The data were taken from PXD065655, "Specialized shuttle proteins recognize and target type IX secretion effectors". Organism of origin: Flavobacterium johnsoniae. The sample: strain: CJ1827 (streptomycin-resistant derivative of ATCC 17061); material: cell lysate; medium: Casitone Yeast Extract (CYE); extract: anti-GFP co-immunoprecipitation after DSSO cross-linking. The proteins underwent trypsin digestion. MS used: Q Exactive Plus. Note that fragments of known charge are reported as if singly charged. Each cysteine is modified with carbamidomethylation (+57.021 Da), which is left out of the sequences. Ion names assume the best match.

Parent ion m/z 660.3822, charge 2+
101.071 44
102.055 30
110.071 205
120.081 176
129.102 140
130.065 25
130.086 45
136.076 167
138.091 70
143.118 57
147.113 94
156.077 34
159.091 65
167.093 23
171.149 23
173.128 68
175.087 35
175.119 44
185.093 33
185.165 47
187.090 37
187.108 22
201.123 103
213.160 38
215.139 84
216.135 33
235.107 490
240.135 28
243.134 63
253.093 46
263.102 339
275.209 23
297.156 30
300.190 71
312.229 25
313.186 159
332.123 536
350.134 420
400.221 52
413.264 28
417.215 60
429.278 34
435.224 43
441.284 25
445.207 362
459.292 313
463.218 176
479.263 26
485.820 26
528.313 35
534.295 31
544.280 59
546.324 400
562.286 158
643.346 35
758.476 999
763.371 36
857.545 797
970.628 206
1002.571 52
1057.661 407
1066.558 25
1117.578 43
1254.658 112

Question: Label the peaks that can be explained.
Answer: 147.113 is y(1), 275.209 is y(2), 459.292 is y(4), 546.324 is y(5), 758.476 is y(7), 857.545 is y(8), 429.278 is y(8)^2+, 970.628 is y(9), 485.820 is y(9)^2+, 1057.661 is y(10), 263.102 is b(2), 350.134 is b(3), 463.218 is b(4), 562.286 is b(5), 129.102 is y(1)-18, 130.086 is y(1)-17, 441.284 is y(4)-18, 528.313 is y(5)-18, 332.123 is b(3)-18, 445.207 is b(4)-18, 544.280 is b(5)-18, 643.346 is b(6)-18, 235.107 is a(2), 435.224 is a(4), 534.295 is a(5), 173.128 is SL-28 internal, 185.093 is SP internal, 185.165 is LV-28 internal, 201.123 is SL internal, 213.160 is LV internal, 216.135 is SK internal, 300.190 is SLV internal, 312.229 is LVV internal, 313.186 is PSK internal, 400.221 is SPSK internal, 120.081 is immonium F

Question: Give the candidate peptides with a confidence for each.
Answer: DFSLVVISPSKK (near certain)

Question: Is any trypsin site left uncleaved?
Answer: Yes: after K11 (1 in all).